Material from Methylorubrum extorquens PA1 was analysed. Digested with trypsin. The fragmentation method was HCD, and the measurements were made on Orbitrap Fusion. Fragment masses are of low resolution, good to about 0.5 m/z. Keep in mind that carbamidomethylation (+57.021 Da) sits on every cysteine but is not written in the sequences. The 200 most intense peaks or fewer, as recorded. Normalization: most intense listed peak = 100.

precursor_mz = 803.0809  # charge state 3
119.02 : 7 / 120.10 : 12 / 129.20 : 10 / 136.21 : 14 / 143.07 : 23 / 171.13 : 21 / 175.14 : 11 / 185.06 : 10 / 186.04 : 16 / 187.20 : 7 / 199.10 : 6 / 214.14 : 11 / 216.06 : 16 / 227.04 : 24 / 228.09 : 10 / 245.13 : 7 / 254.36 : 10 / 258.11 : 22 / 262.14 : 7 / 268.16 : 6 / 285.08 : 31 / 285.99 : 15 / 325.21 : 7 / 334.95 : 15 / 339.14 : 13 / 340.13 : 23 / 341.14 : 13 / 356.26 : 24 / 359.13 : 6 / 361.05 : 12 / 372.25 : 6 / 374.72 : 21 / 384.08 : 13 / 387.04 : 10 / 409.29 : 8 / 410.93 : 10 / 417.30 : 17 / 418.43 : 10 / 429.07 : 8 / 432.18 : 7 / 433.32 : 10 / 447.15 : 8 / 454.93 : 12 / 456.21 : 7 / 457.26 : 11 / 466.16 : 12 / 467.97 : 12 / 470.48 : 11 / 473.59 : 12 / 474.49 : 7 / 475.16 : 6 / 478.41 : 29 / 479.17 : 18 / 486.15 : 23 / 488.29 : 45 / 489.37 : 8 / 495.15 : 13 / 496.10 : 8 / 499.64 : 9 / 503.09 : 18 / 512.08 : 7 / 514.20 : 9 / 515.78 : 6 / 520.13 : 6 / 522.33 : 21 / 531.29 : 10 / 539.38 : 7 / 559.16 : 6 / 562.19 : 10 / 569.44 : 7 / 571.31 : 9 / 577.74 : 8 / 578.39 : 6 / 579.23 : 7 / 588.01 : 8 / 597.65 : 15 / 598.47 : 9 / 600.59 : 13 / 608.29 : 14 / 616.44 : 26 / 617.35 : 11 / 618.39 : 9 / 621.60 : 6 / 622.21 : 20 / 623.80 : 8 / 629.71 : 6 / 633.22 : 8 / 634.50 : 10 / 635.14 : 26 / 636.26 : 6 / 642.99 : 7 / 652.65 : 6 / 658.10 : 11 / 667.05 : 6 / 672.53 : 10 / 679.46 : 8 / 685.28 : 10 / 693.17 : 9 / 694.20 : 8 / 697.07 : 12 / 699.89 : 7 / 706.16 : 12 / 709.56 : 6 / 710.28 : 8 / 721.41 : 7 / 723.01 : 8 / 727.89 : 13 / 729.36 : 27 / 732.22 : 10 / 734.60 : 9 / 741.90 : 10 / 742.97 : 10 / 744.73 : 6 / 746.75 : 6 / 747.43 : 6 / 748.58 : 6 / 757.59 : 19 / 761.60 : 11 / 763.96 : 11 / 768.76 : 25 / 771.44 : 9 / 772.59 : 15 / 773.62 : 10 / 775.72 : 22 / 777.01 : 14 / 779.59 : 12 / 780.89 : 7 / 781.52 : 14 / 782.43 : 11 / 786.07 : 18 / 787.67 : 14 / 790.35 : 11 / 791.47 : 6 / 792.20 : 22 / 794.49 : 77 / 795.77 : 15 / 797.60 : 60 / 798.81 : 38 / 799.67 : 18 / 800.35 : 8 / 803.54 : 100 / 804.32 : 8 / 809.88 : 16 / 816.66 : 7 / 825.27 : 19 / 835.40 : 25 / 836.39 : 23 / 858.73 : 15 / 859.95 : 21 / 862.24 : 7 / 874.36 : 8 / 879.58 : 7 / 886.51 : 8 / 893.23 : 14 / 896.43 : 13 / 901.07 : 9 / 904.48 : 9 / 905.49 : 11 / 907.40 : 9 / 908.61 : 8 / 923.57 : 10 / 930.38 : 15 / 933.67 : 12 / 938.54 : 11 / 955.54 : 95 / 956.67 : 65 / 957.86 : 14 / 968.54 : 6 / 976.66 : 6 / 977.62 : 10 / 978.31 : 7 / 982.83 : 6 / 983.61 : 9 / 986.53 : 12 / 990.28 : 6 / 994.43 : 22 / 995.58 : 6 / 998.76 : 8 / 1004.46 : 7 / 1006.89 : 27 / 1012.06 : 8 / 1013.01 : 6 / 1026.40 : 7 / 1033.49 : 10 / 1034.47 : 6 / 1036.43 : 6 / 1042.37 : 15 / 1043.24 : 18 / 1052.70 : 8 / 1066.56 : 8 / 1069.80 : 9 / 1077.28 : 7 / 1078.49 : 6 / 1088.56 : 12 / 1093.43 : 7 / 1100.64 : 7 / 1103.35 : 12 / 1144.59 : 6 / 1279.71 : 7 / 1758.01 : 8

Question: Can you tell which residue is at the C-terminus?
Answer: Arginine, R.

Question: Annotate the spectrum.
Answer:
175.14  y1 +R
417.30  y3 +IE
488.29  y4 +A
616.44  y5 +Q
729.36  y6 +L
955.54  y8 +PE
478.41  y8 2+
1042.37  y9 +S
171.13  b2 +VA
285.08  b3 +N
531.29  b5 +VF
905.49  b8 +FNL
775.72  b15 2+
896.43  b17 2+ +EL
1052.70  b20 2+ +QAI
268.16  b3-NH3
143.07  a2 or b3 2+
120.10  immonium F
489.37  y4 iso1
617.35  y5 iso1
956.67  y8 iso1

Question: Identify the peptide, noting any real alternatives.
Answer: VANVFFNLTGSNTSPELQAIER
ID confidence: very high

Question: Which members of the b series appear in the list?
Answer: b2, b3, b5, b8, b15, b17 and b20.